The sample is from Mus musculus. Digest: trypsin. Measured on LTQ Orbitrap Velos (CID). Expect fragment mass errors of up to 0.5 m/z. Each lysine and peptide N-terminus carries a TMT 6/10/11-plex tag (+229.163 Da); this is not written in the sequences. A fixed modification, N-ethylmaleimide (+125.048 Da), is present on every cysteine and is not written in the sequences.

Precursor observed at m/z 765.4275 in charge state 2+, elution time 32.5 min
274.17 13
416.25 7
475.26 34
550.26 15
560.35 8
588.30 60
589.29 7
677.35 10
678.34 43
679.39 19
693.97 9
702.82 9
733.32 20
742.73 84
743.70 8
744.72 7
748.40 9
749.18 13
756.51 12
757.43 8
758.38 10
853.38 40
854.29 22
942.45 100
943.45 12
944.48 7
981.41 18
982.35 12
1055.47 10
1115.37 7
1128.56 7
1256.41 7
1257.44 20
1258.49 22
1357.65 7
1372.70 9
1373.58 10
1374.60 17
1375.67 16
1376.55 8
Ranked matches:
1. SSAIPSPCGK	probable, 90%
Calculated monoisotopic mass: 1528.8325 Da; Matched intensity: 34%; Bond coverage: 3 of 9; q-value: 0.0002; From protein: Very long-chain specific acyl-CoA dehydrogenase, mitochondrial (Acadvl, P50544); Residues: 231-240
Peak identities: 758.38 -> y4; 942.45 -> y6; 1055.47 -> y7; 475.26 -> b3; 588.30 -> b4; 416.25 -> y2-NH3; 560.35 -> a4; 756.51 -> precursor-H2O++; 589.29 -> b4 isotope; 943.45 -> y6 isotope